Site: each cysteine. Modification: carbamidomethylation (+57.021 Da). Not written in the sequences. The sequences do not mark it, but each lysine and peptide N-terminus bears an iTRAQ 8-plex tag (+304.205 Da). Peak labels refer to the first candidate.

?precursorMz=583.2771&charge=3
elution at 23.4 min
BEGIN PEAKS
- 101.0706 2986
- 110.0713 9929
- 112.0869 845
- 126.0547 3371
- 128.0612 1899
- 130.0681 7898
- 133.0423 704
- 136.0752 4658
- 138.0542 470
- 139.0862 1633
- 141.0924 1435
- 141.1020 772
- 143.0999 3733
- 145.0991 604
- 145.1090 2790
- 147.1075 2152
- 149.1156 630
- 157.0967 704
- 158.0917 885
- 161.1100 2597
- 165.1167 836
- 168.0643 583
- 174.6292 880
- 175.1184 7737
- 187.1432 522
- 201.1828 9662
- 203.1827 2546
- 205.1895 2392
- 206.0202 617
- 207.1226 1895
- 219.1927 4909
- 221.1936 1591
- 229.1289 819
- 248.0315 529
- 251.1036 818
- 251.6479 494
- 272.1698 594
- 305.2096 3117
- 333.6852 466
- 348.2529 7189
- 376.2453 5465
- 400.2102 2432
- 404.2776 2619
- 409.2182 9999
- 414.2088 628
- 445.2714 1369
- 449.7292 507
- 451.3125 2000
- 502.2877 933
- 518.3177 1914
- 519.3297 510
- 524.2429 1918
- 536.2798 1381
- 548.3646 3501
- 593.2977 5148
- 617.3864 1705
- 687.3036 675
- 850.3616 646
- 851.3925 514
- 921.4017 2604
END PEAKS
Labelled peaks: 175.12 -> y1; 409.22 -> y3; 524.24 -> y4; 687.30 -> y5; 850.36 -> y6; 921.40 -> y7; 376.25 -> b1; 536.28 -> b2; 593.30 -> b3; 414.21 -> b5^2+; 449.73 -> b6^2+; 158.09 -> y1-NH3; 229.13 -> y2-NH3; 348.25 -> a1; 110.07 -> imm H; 112.09 -> imm R-NH3; 133.04 -> imm C(cam); 136.08 -> imm Y; 305.21 -> intact tag
Peptide candidates:
- ACGPHAYYN[+0.9840]YAR [high]
Molecular formula: C71[13C]7H110N21[15N]O22S | Theoretical neutral mass: 1746.8091 Da | Matched intensity: 45% | Bonds covered: 9 of 11

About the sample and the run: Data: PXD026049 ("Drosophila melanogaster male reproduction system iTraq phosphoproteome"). The sample originates from Drosophila melanogaster. The study asks how Wolbachia (wMel) infection changes the phosphoproteome of the male reproductive system of Drosophila melanogaster, in relation to spermatogenesis. Male reproductive systems from Wolbachia-infected flies and uninfected (Wolbachia-free) flies were compared in three biological replicates each using iTRAQ labelling and phosphopeptide enrichment. Recorded for this sample: material: male reproductive system (testis, accessory gland, ejaculatory duct, ejaculatory bulb); extract: TiO2 phosphopeptide enrichment; mixed conditions: Wolbachia wMel-infected and uninfected males, 3 replicates each. The digestion used trypsin. The instrument in this experiment was Q Exactive HF; ions were fragmented by HCD.